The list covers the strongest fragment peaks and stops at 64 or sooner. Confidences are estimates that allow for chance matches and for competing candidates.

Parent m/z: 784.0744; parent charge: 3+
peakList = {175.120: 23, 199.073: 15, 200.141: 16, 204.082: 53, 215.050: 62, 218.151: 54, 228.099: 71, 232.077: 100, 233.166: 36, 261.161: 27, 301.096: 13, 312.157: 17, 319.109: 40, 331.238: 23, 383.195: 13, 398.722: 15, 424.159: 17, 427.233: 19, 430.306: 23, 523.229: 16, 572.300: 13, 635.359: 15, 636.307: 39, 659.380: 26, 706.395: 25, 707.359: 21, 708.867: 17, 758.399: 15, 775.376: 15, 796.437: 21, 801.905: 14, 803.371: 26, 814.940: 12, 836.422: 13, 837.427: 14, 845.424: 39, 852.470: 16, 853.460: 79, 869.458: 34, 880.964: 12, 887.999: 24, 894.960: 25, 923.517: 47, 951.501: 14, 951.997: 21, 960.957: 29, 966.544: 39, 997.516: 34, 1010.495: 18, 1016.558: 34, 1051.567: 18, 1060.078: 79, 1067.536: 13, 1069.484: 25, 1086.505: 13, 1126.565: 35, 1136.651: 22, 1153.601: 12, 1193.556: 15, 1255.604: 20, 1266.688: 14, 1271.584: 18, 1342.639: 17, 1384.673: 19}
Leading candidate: AC[Carbamidomethyl]SWAARPWQGLIGHNDVLAK
P(correct): 0.99
Other contenders: none in contention
Mods: carbamidomethylation on C2; Molecular formula: C105H160N32O28S; Calculated monoisotopic mass: 2349.1801 Da; Share of listed intensity explained: 55%; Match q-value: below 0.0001; From protein: Transferrin (692564, O97158); Residues: 283-303; Taxon: Bombyx mori; Residues whose order the peaks leave open: A1-C2, P8-W9, N16-D17, A20-K21
Fragment assignments: 232.08 = b2+ | 1060.08 = y19++ | 853.46 = y8+ | 218.15 = y2+ | 204.08 = a2+ | 923.52 = y17++ | 319.11 = b3+ | 966.54 = y9+ | 1016.56 = y18++ | 960.96 = b17++ | 803.37 = b7+ | 659.38 = y6+ | 1069.48 = b9-NH3+ | 888.00 = y16++ | 430.31 = y4+ | 331.24 = y3+ | 1136.65 = y11+ | 796.44 = y7+ | 427.23 = y8++ | 1384.67 = b12+ | 1271.58 = b11+ | 1051.57 = y19-NH3++ | 1010.50 = b18++ | 424.16 = internal GHND | 852.47 = y15++ | 200.14 = y2-H2O+ | 775.38 = a7+ | 398.72 = y7++ | 301.10 = b3-H2O+ | 1086.51 = b9+

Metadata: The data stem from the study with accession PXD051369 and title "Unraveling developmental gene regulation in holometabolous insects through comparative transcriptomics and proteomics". Taxonomy: Bombyx mori. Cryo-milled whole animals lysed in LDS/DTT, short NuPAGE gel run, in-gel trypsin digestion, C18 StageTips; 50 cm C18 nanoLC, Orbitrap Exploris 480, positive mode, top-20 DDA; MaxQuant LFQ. Sample conditions: material: whole animal; time: egg, freshly laid (white); stage: egg. Protein digestion was performed with trypsin. Measured on Orbitrap Exploris 480 (HCD).